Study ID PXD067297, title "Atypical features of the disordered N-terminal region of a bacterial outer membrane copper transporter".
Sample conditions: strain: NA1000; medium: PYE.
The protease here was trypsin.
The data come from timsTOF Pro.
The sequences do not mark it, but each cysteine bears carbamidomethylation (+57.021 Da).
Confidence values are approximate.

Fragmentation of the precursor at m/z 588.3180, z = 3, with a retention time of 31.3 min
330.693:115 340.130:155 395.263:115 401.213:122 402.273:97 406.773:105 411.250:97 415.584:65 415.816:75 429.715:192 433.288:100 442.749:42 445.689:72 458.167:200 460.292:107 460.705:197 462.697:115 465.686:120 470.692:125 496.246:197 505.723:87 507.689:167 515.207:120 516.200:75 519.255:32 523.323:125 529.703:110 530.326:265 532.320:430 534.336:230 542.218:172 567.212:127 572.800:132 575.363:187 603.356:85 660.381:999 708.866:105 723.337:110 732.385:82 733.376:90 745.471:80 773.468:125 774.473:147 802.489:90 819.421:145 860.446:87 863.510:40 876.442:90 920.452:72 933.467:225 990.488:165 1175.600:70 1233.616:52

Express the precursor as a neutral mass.
Take the m/z, subtract 1.00728, multiply what remains by 3, and you get 1761.932 Da.

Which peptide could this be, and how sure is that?
1. HLPIAAGLGGGSSDAGAALK (0.99)

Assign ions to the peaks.
330.693: b7++, 395.263: internal LPIA, 401.213: y9-H2O++, 402.273: y4, 429.715: y10-H2O++, 523.323: internal PIAAGL, 530.326: y6, 532.320: b5, 575.363: a6, 603.356: b6, 660.381: b7, 732.385: y8, 745.471: a8, 773.468: b8, 819.421: y9, 876.442: y10, 933.467: y11, 990.488: y12, 1233.616: b14

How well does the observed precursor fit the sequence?
The calculated m/z equals 588.3197; accordingly, the error equals -2.9 ppm.

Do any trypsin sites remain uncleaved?
No site was missed.

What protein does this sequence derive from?
4-diphosphocytidyl-2-C-methyl-D-erythritol kinase (ispE, B8H510), residues 94 to 113.